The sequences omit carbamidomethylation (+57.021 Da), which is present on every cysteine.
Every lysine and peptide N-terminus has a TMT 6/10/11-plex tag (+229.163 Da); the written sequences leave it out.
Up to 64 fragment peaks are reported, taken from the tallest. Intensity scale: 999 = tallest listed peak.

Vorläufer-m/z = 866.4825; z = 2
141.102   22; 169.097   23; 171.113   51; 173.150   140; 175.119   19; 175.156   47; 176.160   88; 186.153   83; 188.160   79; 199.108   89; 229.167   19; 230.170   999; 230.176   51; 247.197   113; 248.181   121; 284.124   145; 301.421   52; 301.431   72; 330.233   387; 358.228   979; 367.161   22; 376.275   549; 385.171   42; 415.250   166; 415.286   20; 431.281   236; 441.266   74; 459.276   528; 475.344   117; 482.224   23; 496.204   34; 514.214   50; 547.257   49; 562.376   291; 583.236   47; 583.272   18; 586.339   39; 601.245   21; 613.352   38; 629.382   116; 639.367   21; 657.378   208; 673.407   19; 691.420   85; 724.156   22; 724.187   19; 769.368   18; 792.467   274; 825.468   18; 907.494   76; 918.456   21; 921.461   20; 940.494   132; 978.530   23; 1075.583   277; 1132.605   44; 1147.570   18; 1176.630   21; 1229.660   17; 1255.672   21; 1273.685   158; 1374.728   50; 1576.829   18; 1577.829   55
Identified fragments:
m/z 141.102: int PA-CO
m/z 169.097: int PA
m/z 171.113: int TP-CO
m/z 199.108: int TP
m/z 230.170: intact tag
m/z 284.124: int PAD
m/z 330.233: a1
m/z 358.228: b1
m/z 376.275: y1
m/z 385.171: int TPAD
m/z 431.281: a2
m/z 441.266: b2-H2O
m/z 459.276: b2
m/z 475.344: y2
m/z 482.224: int PTPAD
m/z 514.214: int PADTE
m/z 562.376: y3
m/z 583.272: int PTPADT
m/z 601.245: int PADTES
m/z 629.382: a4
m/z 639.367: b4-H2O
m/z 657.378: b4
m/z 673.407: y4-H2O
m/z 691.420: y4
m/z 792.467: y5
m/z 825.468: b6
m/z 907.494: y6
m/z 940.494: b7
m/z 978.530: y7
m/z 1075.583: y8
m/z 1176.630: y9
m/z 1255.672: y10-H2O
m/z 1273.685: y10
m/z 1374.728: y11
Call: QTPTPADTESVK
Conf.: very strong, 99%
Also possible: nothing close
Modified residues: only the fixed ones
Explained intensity: 80%
Source protein: Dystonin (Dst, Q91ZU6)
Protein positions: 4472-4483
Order taken from the database: none

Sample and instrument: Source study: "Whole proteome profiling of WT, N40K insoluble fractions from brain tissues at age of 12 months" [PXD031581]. The sample is from Mus musculus. Hippocampus extracted with RIPA; insoluble pellet in 8 M urea/2% SDS, in-gel digestion, TMT labeling, basic pH RP-HPLC into 80 fractions, 2.5 h C18 nanoLC gradient, Q Exactive HF data-dependent MS/MS. Conditions of this sample: run type: fraction series; material: hippocampus; time: 12 months of age; extract: RIPA-insoluble fraction (8 M urea, 2% SDS); tmt mix: wild type and N40K transgenic; fraction: 29. Digestion of the proteins employed trypsin. Acquisition details: instrument Q Exactive HF, fragmentation HCD.